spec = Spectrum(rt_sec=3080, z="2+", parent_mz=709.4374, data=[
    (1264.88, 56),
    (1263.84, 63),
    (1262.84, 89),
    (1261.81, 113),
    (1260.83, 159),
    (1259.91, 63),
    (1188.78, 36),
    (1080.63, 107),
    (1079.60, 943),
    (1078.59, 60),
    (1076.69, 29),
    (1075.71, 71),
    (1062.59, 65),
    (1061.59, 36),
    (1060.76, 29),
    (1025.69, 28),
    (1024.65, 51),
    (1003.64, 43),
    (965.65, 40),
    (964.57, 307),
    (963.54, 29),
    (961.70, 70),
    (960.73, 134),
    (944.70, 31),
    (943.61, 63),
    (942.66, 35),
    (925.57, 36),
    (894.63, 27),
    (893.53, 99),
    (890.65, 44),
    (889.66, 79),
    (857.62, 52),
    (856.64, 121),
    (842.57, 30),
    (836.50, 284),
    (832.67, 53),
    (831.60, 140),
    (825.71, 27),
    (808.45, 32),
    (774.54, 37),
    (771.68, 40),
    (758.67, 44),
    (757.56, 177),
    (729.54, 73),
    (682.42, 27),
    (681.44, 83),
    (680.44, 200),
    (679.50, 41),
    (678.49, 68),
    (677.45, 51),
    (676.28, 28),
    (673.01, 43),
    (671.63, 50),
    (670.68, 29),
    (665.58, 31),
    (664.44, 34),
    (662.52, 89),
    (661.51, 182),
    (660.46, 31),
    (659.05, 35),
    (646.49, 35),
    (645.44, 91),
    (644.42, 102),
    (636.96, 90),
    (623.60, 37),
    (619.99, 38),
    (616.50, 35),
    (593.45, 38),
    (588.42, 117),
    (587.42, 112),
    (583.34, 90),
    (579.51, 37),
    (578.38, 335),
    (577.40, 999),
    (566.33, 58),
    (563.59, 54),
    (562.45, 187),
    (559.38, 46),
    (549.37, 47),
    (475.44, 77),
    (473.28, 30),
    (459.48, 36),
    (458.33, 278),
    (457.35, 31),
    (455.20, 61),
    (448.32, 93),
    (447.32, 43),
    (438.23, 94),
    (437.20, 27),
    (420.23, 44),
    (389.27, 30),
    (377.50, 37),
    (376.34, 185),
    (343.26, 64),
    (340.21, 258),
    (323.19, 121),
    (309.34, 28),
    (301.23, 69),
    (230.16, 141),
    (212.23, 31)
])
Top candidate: [TMT6plex]-LDEGIVSVK[TMT6plex] [almost certain]
Modified residues: a TMT 6/10/11-plex tag on the N-terminus and a TMT 6/10/11-plex tag on K9
Molecular formula: C58[13C]8H114N12[15N]2O19
Precursor mass error: +0.6 ppm
Matched intensity: 27%
Bond coverage: 8 of 8
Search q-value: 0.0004
Protein's organism: Pelagomonas calceolata
Annotated peaks:
b2	458.33
y3	562.45
y1	376.34
y4	661.51
b5 or y5-NH3	757.56
y6	831.60
y7	960.73
b6	856.64
b3	587.42
b4	644.42
y4 13C	662.52
y2	475.44
a5	729.54
y8	1075.71
y7 13C	961.70
b1	343.26
y3 13C	563.59
y6 13C	832.67
b6 13C	857.62
b8-H2O	1024.65
a3	559.38
y5	774.54
y1 13C	377.50
b2 13C	459.48
b7-H2O	925.57
y7-H2O	942.66
y8 13C	1076.69
b8-H2O 13C	1025.69

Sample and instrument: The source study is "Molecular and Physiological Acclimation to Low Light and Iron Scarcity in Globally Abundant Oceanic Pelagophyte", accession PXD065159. The sample was taken from Pelagomonas calceolata. The study examines how the marine pelagophyte Pelagomonas calceolata acclimates to combined iron and light limitation. Cultures grown at high or low light and iron replete, deplete, or iron-resupplied were sampled at day and night for TMT-labelled proteomics, pooled into five TMT 10-plex sets with internal reference channels and fractionated by high-pH chromatography. Sample conditions: strain: CCMP1756; material: cells; medium: Aquil synthetic seawater; mixed conditions: iron replete, deplete and resupply at high and low light, day and night, plus pooled reference; fraction: 9. Digestion enzyme: trypsin. Instrument used: LTQ Orbitrap Velos. Fragmentation used: CID. Fragments were measured at unit resolution, so match them within 0.5 m/z.